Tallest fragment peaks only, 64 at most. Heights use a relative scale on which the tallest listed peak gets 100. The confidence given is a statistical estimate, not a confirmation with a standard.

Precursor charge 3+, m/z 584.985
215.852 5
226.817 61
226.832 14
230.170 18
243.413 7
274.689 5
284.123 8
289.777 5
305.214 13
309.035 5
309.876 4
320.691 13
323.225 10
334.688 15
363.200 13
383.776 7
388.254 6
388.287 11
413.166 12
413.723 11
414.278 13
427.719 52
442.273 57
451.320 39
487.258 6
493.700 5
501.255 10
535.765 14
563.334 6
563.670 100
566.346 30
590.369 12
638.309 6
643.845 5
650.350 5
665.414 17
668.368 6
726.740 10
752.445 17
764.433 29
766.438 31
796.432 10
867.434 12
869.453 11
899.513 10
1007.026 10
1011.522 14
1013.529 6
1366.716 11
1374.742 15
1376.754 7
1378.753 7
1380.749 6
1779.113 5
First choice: (tmtpro)-HPEGEFSVDK(tmtpro) (very high, 99%)
Theoretical neutral mass: 1751.9339 Da; Cleavages seen: 8 of 9; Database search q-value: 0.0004; Order taken from the database: P2-E3
Fragment annotation: 451.320 = y1, 566.346 = y2, 665.414 = y3, 752.445 = y4, 899.513 = y5, 442.273 = b1, 668.368 = b3, 334.688 = b3++, 363.200 = b4++, 427.719 = b5++, 501.255 = b6++, 1011.522 = y6-NH3, 535.765 = b7-H2O++, 414.278 = a1, 284.123 = internal PEG, 413.166 = internal PEGE, 305.214 = cleaved tag

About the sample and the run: Proteins were proteolysed with trypsin. The peptides were measured on Orbitrap Fusion Lumos.